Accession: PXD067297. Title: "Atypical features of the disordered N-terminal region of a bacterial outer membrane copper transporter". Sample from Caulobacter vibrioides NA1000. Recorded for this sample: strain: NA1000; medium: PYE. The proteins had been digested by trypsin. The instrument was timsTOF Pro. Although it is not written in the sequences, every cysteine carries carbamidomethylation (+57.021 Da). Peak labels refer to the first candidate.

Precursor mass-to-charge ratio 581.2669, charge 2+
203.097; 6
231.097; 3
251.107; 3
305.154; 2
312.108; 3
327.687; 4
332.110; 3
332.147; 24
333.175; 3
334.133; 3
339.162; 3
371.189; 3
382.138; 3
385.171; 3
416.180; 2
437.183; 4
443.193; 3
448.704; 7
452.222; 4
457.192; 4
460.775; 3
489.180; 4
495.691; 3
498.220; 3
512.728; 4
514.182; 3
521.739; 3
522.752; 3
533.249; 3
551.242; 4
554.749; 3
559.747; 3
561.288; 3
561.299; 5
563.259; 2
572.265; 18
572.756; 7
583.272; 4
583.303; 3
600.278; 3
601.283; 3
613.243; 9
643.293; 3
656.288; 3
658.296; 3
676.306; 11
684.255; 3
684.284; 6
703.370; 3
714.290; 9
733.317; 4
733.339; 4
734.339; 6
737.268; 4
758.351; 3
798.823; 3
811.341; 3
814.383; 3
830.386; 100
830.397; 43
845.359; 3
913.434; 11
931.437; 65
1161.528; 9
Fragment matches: 333.175 y3 +DAK, 561.288 y5 +EV, 676.306 y6 +D, 733.339 y7 +G, 830.386 y8 +P, 931.437 y9 +T, 231.097 b2 +TE, 332.147 b3 +T, 658.296 y6-H2O, 913.434 y9-H2O, 521.739 y10-H2O++, 811.341 b8-H2O, 572.265 precursor-H2O++, 572.756 precursor-NH3++, 1161.528 precursor, 385.171 internal ETPG, 498.220 internal PGDEV, 613.243 internal PGDEVD
Likeliest peptide: TETPGDEVDAK, probability 0.99
Chemical formula: C47H76N12O22 | Monoisotopic mass: 1160.5197 Da | Mass error: -0.4 ppm | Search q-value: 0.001 | Protein match: Xaa-pro dipeptidyl-peptidase (CCNA_02237, A0A0H3CBJ5) | Position in protein: 145-155 | Protein's organism: Caulobacter vibrioides | Observed mass: 1160.519 Da | Specificity: one end was not made by the enzyme